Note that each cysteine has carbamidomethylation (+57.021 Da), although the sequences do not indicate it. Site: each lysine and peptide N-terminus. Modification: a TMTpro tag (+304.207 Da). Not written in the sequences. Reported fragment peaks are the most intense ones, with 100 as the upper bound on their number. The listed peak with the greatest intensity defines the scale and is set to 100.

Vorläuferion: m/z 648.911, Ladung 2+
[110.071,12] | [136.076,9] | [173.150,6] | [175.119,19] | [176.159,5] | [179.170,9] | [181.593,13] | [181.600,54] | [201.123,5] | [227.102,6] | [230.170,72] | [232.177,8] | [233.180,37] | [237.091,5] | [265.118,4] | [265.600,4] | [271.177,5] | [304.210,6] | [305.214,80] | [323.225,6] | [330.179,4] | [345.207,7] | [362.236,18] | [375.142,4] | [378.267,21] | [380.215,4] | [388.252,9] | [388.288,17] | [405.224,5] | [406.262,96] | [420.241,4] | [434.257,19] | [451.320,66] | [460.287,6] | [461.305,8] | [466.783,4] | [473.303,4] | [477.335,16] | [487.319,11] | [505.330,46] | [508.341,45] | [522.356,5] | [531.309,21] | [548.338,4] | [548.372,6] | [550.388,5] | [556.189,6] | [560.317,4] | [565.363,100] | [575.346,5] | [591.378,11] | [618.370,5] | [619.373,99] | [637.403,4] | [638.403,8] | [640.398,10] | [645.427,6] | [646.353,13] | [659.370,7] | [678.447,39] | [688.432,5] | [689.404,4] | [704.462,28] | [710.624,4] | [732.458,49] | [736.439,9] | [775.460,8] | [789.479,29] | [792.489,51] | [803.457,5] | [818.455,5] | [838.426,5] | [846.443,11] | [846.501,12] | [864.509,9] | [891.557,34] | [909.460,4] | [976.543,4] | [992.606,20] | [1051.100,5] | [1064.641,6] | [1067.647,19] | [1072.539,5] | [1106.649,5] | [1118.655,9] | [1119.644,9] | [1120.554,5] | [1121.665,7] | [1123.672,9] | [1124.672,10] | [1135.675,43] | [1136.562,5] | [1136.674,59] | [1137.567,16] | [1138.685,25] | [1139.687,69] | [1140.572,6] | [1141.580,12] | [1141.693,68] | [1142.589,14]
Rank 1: TVNLGGK
Confidence in the match: high
Next best: n/a
Formula: C45[13C]14H103N11[15N]4O16 | Calculated mass: 1295.8058 Da | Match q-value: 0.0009 | From protein: 5-oxoprolinase (Oplah, Q8K010) | Location: 1226-1232
Fragment matches: {"565.363": "y3+", "619.373": "b3+", "406.262": "b1+", "305.214": "intact tag", "451.320": "y1+", "792.489": "y5+", "732.458": "b4+", "505.330": "b2+", "508.341": "y2+", "678.447": "y4+", "891.557": "y6+", "789.479": "b5+", "704.462": "a4+", "378.267": "a1+", "477.335": "a2+", "846.501": "b6+", "487.319": "b2-H2O+", "591.378": "a3+", "640.398": "precursor-NH3++", "775.460": "y5-NH3+", "548.338": "y3-NH3+"}

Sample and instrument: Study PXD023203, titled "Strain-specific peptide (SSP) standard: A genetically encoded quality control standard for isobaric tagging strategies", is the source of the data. Source organism: Mus musculus. Experimental condition: material: liver; mixed channels: liver from 8 mouse strains (129S1/SvImJ, A/J, C57BL/6J, CAST/EiJ, NOD/ShiLtJ, NZO/HlLtJ, PWK/PhJ, WSB/EiJ). The enzyme used for digestion was trypsin. MS/MS on Orbitrap Eclipse, fragmentation by HCD.